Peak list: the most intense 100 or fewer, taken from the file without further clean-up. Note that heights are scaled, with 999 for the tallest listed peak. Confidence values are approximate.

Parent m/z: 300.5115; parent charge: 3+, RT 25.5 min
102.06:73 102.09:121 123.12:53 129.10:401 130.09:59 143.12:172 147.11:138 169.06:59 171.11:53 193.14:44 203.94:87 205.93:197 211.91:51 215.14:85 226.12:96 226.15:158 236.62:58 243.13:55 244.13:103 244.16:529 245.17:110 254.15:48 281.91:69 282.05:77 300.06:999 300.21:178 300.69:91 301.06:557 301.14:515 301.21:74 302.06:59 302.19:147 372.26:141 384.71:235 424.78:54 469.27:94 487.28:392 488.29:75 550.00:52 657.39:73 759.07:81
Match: IEGLDKPK, near certain
Modifications: none
Monoisotopic mass: 898.5124 Da
Share of listed intensity explained: 44%
Backbone bonds with an ion: 5 of 7
Source protein: Fe-S cluster assembly scaffold protein NifU (nifU, A0ABX6JJR7)
Protein positions: 126-133
Order not shown by the fragments: I1-E2, G3-L4
Marked peaks: 147.11 is y1, 244.16 is y2, 372.26 is y3, 487.28 is y4, 657.39 is y6, 243.13 is b2, 129.10 is y1-H2O, 130.09 is y1-NH3, 226.15 is y2-H2O, 469.27 is y4-H2O, 384.71 is y7-H2O 2+, 215.14 is a2, 143.12 is internal GL-CO, 171.11 is internal GL, 244.13 is internal DK, 102.06 is imm E, 245.17 is y2 isotope, 488.29 is y4 isotope

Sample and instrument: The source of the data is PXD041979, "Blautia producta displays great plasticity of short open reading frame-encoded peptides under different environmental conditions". The sample analysed here came from Blautia producta ATCC 27340 = DSM 2950. Sample conditions: strain: DSM 2950; genome: CP039126; material: cells; time: exponential phase; medium: YCFA; extract: low-molecular-weight fraction, basic depletion (ACN/TEAB). Protein cleavage by trypsin. The method of fragmentation was HCD.